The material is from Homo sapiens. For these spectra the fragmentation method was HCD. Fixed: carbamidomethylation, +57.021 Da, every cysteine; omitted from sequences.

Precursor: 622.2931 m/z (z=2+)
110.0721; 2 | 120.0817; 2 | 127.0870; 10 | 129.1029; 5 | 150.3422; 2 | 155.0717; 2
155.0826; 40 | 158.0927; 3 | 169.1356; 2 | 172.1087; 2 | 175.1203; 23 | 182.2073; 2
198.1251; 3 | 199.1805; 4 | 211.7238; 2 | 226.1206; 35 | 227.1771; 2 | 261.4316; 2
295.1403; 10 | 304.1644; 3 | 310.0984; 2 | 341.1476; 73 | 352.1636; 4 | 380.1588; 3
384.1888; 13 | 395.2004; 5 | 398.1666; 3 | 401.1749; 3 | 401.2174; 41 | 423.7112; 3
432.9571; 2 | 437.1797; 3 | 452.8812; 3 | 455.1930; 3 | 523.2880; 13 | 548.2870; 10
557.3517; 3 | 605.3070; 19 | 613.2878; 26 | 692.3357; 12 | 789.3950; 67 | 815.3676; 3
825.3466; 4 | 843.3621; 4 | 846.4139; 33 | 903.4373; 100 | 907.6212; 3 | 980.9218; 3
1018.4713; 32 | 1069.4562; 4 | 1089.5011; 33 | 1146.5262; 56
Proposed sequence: PGADGGPSGFPER 99%
Formula: C53H78N16O19
Precursor mass error: +7.0 ppm
Protein match: Thyrotropin-releasing hormone-degrading ectoenzyme (TRHDE, Q9UKU6)
Measured neutral mass: 1242.572 Da
Residues whose order the peaks leave open: none
Fragment assignments: imm F = 120.0817, a2+ = 127.0870, b2+ = 155.0826, y1-NH3+ = 158.0927, y1+ = 175.1203, a3+ = 198.1251, b3+ = 226.1206, y2+ = 304.1644, b4+ = 341.1476, b5-H2O+ = 380.1588, y3-NH3+ = 384.1888, y7++ = 395.2004, b5+ = 398.1666, y3+ = 401.2174, y8++ = 423.7112, b6-H2O+ = 437.1797, b6+ = 455.1930, y4+ = 548.2870, y5+ = 605.3070, parent-H2O++ = 613.2878, y6+ = 692.3357, y7+ = 789.3950, a10+ = 815.3676, b10+ = 843.3621, y8+ = 846.4139, y9+ = 903.4373, y10+ = 1018.4713, b12+ = 1069.4562, y11+ = 1089.5011, y12+ = 1146.5262